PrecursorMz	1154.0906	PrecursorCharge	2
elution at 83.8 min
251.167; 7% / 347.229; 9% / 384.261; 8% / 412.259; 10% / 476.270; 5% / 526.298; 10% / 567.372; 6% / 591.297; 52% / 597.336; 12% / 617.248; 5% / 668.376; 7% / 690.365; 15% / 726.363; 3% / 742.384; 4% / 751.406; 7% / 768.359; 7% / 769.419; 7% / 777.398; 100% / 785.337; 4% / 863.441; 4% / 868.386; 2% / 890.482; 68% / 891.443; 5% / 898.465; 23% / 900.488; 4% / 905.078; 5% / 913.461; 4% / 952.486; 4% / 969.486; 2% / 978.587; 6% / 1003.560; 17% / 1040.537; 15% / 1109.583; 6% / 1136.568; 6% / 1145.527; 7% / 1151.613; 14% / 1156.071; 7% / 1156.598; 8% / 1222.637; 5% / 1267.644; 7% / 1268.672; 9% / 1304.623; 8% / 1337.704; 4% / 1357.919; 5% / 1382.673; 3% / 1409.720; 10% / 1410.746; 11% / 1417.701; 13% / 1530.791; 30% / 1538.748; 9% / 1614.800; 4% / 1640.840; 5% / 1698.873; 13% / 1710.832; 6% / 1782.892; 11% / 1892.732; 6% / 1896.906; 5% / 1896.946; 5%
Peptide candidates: {"INAINAATEAAC[Trioxidation]LILSVDETVK": 0.90}
Theoretical neutral mass: 2306.1675 Da
Error: -0.4 ppm
Intensity explained: 72%
Protein: T-complex protein 1 subunit eta (CCT7, Q9SF16)
Assigned peaks:
y3: 347.229
y4: 476.270
y5: 591.297
y6: 690.365
y7: 777.398
y8: 890.482
y9: 1003.560
y11: 1267.644
y13: 1409.720
y14: 1538.748
y16: 1710.832
y17(2+): 891.443
b4: 412.259
b5: 526.298
b6: 597.336
b7: 668.376
b8: 769.419
b9: 898.465
b10: 969.486
b11: 1040.537
b13: 1304.623
b14: 1417.701
b15: 1530.791
b8-H2O: 751.406
b10-NH3: 952.486
b17-H2O: 1698.873
a4: 384.261

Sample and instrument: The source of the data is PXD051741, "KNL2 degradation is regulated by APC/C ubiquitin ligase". Sample from Arabidopsis thaliana. Sample conditions: extract: IgG bead affinity purification, in-gel tryptic digest. Protease for the digest: trypsin. Measured on maXis.